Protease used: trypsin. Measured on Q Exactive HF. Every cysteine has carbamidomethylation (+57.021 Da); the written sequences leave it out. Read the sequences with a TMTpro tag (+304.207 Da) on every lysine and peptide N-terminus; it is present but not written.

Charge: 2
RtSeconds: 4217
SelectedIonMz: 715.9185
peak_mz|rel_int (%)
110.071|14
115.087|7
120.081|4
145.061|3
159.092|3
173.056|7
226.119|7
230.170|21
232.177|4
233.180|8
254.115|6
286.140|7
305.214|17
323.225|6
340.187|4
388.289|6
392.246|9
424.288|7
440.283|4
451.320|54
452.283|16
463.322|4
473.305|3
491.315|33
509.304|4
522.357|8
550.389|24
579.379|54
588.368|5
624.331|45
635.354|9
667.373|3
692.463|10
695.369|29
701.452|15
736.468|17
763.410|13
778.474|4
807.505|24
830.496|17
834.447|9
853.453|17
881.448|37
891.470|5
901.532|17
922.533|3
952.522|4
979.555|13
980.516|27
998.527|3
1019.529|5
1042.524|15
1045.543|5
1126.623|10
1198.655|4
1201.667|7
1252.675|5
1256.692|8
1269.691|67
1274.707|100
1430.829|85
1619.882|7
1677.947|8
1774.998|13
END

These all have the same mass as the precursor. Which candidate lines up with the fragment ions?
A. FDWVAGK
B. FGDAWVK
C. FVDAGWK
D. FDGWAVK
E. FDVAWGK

The peptide is FGDAWVK (B).

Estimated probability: 0.99
Fragment assignments:
immonium F 120.081
immonium W 159.092
tag ion 305.214
a1+ 424.288
y1+ 451.320
b1+ 452.283
b2+ 509.304
y2+ 550.389
b3+ 624.331
a4+ 667.373
b4+ 695.369
y3+ 736.468
y4+ 807.505
a5+ 853.453
b5+ 881.448
y5+ 922.533
a6+ 952.522
y6+ 979.555
b6+ 980.516
prec+ 1430.829